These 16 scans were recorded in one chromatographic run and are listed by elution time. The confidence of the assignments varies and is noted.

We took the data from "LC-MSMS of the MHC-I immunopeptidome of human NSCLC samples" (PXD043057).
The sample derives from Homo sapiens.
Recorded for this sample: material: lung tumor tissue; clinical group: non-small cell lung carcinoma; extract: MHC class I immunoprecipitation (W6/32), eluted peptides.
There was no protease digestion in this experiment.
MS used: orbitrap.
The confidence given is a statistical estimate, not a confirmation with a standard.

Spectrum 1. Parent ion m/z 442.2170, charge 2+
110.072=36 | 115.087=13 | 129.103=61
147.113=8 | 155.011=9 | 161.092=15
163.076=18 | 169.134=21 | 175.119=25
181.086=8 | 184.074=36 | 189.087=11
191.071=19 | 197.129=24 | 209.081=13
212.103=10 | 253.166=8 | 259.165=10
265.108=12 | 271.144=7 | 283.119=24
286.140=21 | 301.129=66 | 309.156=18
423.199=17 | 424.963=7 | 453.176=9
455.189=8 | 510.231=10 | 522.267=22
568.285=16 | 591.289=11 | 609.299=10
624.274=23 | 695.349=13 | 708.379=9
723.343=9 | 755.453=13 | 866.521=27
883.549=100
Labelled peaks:
161.092,y2
169.134,a2
197.129,b2
522.267,b5
591.289,b6-H2O
609.299,b6
695.349,a7
723.343,b7
Peptide call: VPPNNSNAA (90%)
Formula: C36H58N12O14 | Monoisotopic mass: 882.4195 Da | Bond coverage: 4 of 8 | From protein: Coagulation factor XIII A chain (F13A1, P00488) | Taxon: Homo sapiens

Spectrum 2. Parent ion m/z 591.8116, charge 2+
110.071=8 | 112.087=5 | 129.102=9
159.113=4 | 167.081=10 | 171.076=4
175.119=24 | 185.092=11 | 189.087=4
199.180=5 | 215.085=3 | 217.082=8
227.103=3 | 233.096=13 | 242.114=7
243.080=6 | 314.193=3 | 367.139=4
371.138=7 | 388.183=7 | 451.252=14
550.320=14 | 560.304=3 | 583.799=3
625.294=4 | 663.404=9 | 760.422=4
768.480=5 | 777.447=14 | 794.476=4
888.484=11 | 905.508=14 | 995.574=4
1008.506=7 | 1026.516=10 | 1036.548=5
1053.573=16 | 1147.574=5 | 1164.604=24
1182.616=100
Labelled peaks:
110.071,immonium H
112.087,immonium R-NH3
175.119,y1
233.096,a2
243.080,b2-H2O
314.193,y2-NH3
371.138,b3-H2O
451.252,y3-NH3
550.320,y4-NH3
663.404,y5-NH3
777.447,y6-NH3
794.476,y6
905.508,y7-NH3
1008.506,b8
1036.548,y8-NH3
1053.573,y8
1182.616,precursor
Peptide call: EMQNLVHRR (90%)
Formula: C48H83N19O14S | Monoisotopic mass: 1181.6088 Da | Bond coverage: 3 of 8 | From protein: E3 ubiquitin-protein ligase MARCHF6 (MARCHF6, O60337) | Taxon: Homo sapiens

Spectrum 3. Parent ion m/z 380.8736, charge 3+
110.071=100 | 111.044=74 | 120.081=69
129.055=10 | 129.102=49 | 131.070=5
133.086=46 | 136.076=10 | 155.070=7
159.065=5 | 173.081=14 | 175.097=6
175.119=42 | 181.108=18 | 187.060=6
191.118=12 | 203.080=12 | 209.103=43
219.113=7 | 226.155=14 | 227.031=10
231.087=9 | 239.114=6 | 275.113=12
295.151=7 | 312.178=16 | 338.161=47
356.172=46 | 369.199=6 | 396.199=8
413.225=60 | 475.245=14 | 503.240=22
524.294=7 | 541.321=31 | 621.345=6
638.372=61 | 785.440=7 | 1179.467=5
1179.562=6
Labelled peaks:
110.071,immonium H
120.081,immonium F
175.119,y1
181.108,a2
191.118,int(AF-CO)
209.103,b2
219.113,int(AF)
226.155,int(PK)
239.114,int(TH)
295.151,y2-NH3
312.178,y2
338.161,b3-H2O
356.172,b3
396.199,y3-NH3
413.225,y3
475.245,a4
503.240,b4
524.294,y4-NH3
541.321,y4
621.345,y5-NH3
638.372,y5
785.440,y6
Peptide call: HAFFPKTHR (99%)
Formula: C54H77N17O11 | Monoisotopic mass: 1139.5988 Da | Bond coverage: 7 of 8 | From protein: Stromelysin-3 (MMP11, P24347) | Taxon: Homo sapiens

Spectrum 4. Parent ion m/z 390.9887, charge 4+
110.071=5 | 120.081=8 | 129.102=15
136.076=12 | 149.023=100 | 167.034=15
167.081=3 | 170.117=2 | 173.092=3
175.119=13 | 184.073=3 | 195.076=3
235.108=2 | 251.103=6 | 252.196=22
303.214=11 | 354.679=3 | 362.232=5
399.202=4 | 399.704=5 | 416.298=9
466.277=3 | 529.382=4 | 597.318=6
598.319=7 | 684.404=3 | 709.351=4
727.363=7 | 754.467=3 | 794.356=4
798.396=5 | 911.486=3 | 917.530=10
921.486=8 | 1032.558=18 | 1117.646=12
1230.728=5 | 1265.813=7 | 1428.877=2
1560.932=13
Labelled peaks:
136.076,immonium Y
175.119,y1
251.103,a2
303.214,y2
362.232,y11⁴⁺
416.298,y3
529.382,y4
1032.558,b8
1265.813,y10-NH3
1428.877,y11-NH3
1560.932,precursor
Peptide call: DYLRREAKLLKR (90%)
Formula: C69H121N23O18 | Monoisotopic mass: 1559.9260 Da | Bond coverage: 5 of 11 | From protein: Nuclear receptor corepressor 2 (NCOR2, Q9Y618) | Taxon: Homo sapiens

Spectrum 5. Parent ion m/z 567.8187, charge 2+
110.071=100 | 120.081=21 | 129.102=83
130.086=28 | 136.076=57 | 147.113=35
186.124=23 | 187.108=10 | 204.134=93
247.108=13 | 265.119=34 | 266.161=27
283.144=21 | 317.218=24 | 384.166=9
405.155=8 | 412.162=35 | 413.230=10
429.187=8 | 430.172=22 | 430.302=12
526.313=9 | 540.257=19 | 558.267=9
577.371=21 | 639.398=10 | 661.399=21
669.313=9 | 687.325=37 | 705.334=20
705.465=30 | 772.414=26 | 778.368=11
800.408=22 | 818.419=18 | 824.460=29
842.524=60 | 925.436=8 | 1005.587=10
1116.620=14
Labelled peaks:
110.071,immonium H
120.081,immonium F
129.102,y1-H2O
130.086,y1-NH3
136.076,immonium Y
147.113,y1
186.124,y2-H2O
187.108,y2-NH3
204.134,y2
265.119,a2
266.161,int(HK)
317.218,y3
412.162,b3-H2O
413.230,int(HKF)
430.172,b3
430.302,y4
526.313,int(HKFL)
540.257,b4-H2O
558.267,b4
577.371,y5
687.325,b5-H2O
705.334,b5
705.465,y6
800.408,b6-H2O
818.419,b6
842.524,y7
1005.587,y8
Peptide call: EYHKFLIGK (99%)
Formula: C55H83N13O13 | Monoisotopic mass: 1133.6233 Da | Bond coverage: 8 of 8 | From protein: Vigilin (HDLBP, Q00341) | Taxon: Homo sapiens

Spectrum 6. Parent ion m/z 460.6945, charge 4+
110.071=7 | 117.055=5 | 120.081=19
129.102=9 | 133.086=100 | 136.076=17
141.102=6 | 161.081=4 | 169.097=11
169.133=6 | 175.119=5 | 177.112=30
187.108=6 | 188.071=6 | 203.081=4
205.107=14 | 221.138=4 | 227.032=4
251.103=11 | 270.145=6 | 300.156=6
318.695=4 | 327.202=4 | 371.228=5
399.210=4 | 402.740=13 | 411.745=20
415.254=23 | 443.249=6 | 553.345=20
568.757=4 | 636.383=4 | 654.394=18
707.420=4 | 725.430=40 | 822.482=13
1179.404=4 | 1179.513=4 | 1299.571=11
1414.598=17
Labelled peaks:
110.071,immonium H
120.081,immonium F
136.076,immonium Y
175.119,y1
251.103,a2
399.210,y3
568.757,y9²⁺
1299.571,y10
1414.598,y11
Peptide call: DYFDYSRSDYEHSR (90%)
Formula: C80H106N22O29 | Monoisotopic mass: 1838.7496 Da | Bond coverage: 5 of 13 | From protein: Pre-mRNA-splicing factor CWC22 homolog (CWC22, Q9HCG8) | Taxon: Homo sapiens

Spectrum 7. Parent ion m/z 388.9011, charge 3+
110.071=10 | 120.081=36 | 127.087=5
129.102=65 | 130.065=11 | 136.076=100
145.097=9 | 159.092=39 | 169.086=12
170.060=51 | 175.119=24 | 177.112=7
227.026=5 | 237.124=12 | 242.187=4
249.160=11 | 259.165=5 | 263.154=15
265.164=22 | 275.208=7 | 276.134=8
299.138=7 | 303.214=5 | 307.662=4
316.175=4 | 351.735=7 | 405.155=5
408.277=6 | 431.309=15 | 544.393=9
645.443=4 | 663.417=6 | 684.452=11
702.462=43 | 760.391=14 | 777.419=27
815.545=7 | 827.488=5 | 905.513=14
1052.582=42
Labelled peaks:
136.076,immonium Y
159.092,immonium W
175.119,y1
303.214,y2
351.735,y6²⁺
408.277,y7²⁺
431.309,y3
544.393,y4
645.443,y5
684.452,y6-H2O
702.462,y6
815.545,y7
Peptide call: WYLGTIKKR (99%)
Formula: C56H89N15O12 | Monoisotopic mass: 1163.6815 Da | Bond coverage: 7 of 8 | From protein: ATPase family AAA domain-containing protein 2 (ATAD2, Q6PL18) | Taxon: Homo sapiens

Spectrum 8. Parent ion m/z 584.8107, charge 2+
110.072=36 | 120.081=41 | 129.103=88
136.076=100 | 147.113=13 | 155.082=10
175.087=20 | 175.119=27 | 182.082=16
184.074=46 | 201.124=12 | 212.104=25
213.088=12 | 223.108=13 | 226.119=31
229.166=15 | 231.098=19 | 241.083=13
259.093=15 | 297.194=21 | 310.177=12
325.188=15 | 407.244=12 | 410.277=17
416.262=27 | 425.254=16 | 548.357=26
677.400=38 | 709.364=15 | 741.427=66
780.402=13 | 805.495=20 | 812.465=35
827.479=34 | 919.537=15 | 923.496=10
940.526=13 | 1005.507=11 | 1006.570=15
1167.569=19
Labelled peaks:
416.262,y4
741.427,y7
812.465,y8
923.496,y9-NH3
940.526,y9
Peptide call: MPQAPIDGRIA (90%)
Formula: C50H85N15O15S | Monoisotopic mass: 1167.6070 Da | Bond coverage: 4 of 10 | From protein: Transcription factor ETV7 (ETV7, Q9Y603) | Taxon: Homo sapiens
Probably co-isolated: YSNKEIFLR/2 at m/z 585.32, with y1 175.119, y4 548.357, y5 677.400, y6 805.495, y7 919.537, y8 1006.570

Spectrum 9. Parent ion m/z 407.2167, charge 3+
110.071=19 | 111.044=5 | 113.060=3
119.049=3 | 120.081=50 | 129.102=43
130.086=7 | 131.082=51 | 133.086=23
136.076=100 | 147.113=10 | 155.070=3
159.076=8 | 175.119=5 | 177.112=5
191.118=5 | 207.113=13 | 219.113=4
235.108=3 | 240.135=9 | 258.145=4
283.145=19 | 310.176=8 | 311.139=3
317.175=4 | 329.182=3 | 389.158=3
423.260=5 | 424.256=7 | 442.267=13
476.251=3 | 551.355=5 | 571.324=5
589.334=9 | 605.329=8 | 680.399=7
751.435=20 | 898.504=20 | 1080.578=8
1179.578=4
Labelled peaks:
120.081,immonium F
129.102,y1-H2O
130.086,y1-NH3
131.082,a2
136.076,immonium Y
147.113,y1
159.076,b2
191.118,int(FA-CO)
207.113,int(AY-CO)
219.113,int(FA)
235.108,int(AY)
240.135,int(EK-H2O)
258.145,int(EK)
283.145,int(YF-CO)
310.176,y2
311.139,int(YF)
329.182,int(AEK)
423.260,y3
442.267,int(AEKL)
476.251,int(FAEK)
551.355,y4
680.399,y5
751.435,y6
898.504,y7
Peptide call: SAYFAEKLYK (99%)
Formula: C59H86N12O16 | Monoisotopic mass: 1218.6285 Da | Bond coverage: 8 of 9 | From protein: Annexin A4 (ANXA4, P09525) | Taxon: Homo sapiens

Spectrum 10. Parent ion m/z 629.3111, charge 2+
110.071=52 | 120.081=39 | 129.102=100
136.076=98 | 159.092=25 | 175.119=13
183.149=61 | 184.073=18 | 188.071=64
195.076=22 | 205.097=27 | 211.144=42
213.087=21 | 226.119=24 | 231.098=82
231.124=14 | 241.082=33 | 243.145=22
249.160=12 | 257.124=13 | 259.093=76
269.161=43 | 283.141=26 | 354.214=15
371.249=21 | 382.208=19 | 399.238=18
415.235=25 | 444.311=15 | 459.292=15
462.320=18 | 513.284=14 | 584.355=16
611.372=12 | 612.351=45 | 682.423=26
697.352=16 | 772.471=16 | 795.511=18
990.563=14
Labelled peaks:
110.071,immonium H
136.076,immonium Y
231.098,a2
241.082,b2-H2O
259.093,b2
269.161,y2
Peptide call: EEYLYYKHL (75%) or anything else (25%)

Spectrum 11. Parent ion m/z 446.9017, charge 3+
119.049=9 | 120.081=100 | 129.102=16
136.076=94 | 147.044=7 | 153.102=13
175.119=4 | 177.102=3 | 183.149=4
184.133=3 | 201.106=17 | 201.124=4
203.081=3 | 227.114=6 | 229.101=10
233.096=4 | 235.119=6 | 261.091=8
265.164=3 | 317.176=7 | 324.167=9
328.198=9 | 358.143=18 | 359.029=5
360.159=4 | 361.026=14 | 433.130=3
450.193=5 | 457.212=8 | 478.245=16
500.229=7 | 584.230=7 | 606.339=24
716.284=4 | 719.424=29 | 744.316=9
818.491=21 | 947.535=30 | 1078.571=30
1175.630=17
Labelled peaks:
136.076,immonium Y
201.106,int(PM-CO)
229.101,int(PM)
233.096,int(ME-CO)
261.091,int(ME)
358.143,int(PME)
360.159,int(MEV)
457.212,int(PMEV)
478.245,y4
606.339,y5
719.424,y6
818.491,y7
947.535,y8
1078.571,y9
1175.630,y10
Peptide call: YPMEVLKTRMA (99%)
Formula: C59H99N15O16S2 | Monoisotopic mass: 1337.6836 Da | Bond coverage: 7 of 10 | From protein: Mitochondrial adenyl nucleotide antiporter SLC25A25 (SLC25A25, Q6KCM7) | Taxon: Homo sapiens

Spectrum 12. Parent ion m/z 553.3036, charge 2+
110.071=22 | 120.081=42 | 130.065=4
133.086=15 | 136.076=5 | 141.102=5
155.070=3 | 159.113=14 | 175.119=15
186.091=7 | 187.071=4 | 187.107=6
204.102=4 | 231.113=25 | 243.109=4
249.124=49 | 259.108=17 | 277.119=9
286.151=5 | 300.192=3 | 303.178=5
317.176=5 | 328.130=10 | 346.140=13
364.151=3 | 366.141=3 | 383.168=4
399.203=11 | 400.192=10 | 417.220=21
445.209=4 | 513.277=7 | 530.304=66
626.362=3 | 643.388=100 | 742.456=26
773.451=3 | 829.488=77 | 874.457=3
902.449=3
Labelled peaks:
120.081,immonium F
159.113,int(SV-CO)
175.119,y1
187.107,int(SV)
243.109,int(NQ)
249.124,a2
259.108,b2-H2O
277.119,b2
286.151,y2-NH3
300.192,int(SVI)
303.178,y2
346.140,b3-H2O
364.151,b3
400.192,y3-NH3
417.220,y3
445.209,b4-H2O
513.277,y4-NH3
530.304,y4
626.362,y5-NH3
643.388,y5
742.456,y6
829.488,y7
Peptide call: EFSVILNQR (99%)
Formula: C49H80N14O15 | Monoisotopic mass: 1104.5928 Da | Bond coverage: 7 of 8 | From protein: Cold shock domain-containing protein E1 (CSDE1, O75534) | Taxon: Homo sapiens

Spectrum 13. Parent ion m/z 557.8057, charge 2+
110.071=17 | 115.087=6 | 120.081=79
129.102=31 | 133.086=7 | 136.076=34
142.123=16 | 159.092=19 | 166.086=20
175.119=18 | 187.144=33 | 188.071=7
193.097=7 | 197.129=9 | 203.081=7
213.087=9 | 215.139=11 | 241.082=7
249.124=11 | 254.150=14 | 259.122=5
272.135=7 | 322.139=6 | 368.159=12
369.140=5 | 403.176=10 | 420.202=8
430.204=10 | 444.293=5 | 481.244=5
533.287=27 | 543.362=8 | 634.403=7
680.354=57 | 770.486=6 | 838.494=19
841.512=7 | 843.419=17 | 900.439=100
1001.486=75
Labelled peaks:
120.081,immonium F
166.086,y1
249.124,a2
634.403,y5
838.494,y7
Peptide call: FEGFLAKRF (90%)
Formula: C55H79N13O12 | Monoisotopic mass: 1113.5971 Da | Bond coverage: 3 of 8 | From protein: Vacuolar protein sorting-associated protein 53 homolog (VPS53, Q5VIR6) | Taxon: Homo sapiens
Probably co-isolated: ITGYFLMNR/2 at m/z 557.79, with y1 175.119, b2 215.139, y3 420.202, y4 533.287, y5 680.354, y6 843.419, y7 900.439, y8 1001.486

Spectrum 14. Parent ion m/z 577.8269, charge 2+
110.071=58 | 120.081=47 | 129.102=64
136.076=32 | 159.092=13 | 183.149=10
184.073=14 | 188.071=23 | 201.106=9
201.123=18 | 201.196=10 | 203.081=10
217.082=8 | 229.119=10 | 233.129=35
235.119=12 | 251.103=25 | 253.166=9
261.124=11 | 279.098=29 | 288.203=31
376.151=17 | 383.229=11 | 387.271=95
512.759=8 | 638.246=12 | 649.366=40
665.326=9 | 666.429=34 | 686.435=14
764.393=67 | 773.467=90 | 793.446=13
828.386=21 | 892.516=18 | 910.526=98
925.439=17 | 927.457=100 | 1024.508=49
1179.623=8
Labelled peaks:
110.071,immonium H
120.081,immonium F
159.092,immonium W
686.435,y5
773.467,y6
892.516,y7-H2O
910.526,y7
Peptide call: FPHSLRWIV (90%)
Formula: C57H83N15O11 | Monoisotopic mass: 1153.6396 Da | Bond coverage: 3 of 8 | From protein: GTPase-activating protein and VPS9 domain-containing protein 1 (GAPVD1, Q14C86) | Taxon: Homo sapiens

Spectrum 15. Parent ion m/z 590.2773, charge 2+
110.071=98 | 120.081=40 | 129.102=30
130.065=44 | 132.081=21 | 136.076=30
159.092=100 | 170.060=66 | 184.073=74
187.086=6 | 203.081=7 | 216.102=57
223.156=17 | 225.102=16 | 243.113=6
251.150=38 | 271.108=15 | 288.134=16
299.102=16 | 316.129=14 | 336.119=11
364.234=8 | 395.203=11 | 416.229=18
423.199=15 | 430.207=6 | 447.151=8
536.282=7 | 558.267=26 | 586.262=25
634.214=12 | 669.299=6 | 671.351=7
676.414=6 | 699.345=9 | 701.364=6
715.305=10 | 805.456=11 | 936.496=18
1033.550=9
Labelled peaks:
110.071,immonium H
120.081,immonium F
136.076,immonium Y
159.092,immonium W
288.134,a2
316.129,b2
336.119,int(YGD)
364.234,int(LHL)
416.229,y3
423.199,int(GDLH)
701.364,y6
Peptide call: WEYGDLHLF (90%)
Formula: C58H74N12O15 | Monoisotopic mass: 1178.5397 Da | Bond coverage: 3 of 8 | From protein: 5'-3' exonuclease PLD3 (PLD3, Q8IV08) | Taxon: Homo sapiens

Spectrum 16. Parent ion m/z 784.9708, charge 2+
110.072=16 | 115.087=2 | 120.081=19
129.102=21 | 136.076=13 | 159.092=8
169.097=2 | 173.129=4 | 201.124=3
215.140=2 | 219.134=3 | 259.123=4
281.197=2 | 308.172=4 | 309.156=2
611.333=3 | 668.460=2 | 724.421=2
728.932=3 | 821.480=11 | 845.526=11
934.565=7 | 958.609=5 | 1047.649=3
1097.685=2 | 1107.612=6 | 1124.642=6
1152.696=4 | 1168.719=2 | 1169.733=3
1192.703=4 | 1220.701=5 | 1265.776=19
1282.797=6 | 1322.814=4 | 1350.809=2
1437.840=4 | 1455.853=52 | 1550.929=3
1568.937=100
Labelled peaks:
120.081,immonium F
201.124,y2-H2O
219.134,y2
611.333,b5
724.421,b6
845.526,y7
958.609,y8
1097.685,y9-NH3
1107.612,b9-NH3
1124.642,b9
1168.719,y10-NH3
1220.701,b10-NH3
1265.776,y11-NH3
1282.797,y11
1322.814,a11
1350.809,b11
1437.840,b12
1568.937,precursor
Peptide call: [+42.0106]-MLPARLPFRLLSL (99%)
Formula: C74H125N19O16S | Monoisotopic mass: 1567.9272 Da | Bond coverage: 6 of 12 | From protein: Nitric oxide-associated protein 1 (NOA1, Q8NC60) | Taxon: Homo sapiens